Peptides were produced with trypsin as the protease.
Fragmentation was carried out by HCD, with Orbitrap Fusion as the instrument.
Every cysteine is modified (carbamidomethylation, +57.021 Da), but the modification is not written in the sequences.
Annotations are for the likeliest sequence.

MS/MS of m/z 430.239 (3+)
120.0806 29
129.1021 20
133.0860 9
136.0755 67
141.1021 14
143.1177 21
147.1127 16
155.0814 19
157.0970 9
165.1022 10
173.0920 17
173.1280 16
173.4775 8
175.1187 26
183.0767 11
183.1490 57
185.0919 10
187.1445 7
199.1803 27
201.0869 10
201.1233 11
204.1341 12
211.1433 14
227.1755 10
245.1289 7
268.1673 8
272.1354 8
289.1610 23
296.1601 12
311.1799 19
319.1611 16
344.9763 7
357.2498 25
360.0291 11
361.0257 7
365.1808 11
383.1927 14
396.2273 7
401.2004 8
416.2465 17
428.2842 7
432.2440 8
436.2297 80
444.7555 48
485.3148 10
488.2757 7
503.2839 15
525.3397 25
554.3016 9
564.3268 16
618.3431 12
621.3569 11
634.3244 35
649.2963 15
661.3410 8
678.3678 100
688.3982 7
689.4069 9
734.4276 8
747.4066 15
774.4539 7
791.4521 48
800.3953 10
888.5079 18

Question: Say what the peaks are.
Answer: y(1) (175.1187), y(2) (289.1610), y(3) (436.2297), y(4) (678.3678), y(5) (791.4521), y(5)^2 (396.2273), y(6) (888.5079), y(6)^2 (444.7555), y(7)^2 (488.2757), b(2) (201.0869), b(4) (401.2004), y(2)-17 (272.1354), y(4)-17 (661.3410), b(2)-18 (183.0767), b(3)-18 (296.1601), b(4)-18 (383.1927), a(2) (173.0920), int SP-28 (157.0970), int LS-28 (173.1280), int PI-28 (183.1490), int SP (185.0919), int LS (201.1233), int PI (211.1433), imm F (120.0806)

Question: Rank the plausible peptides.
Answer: EALSPIK[GG]FNR
Assignment confidence: 99%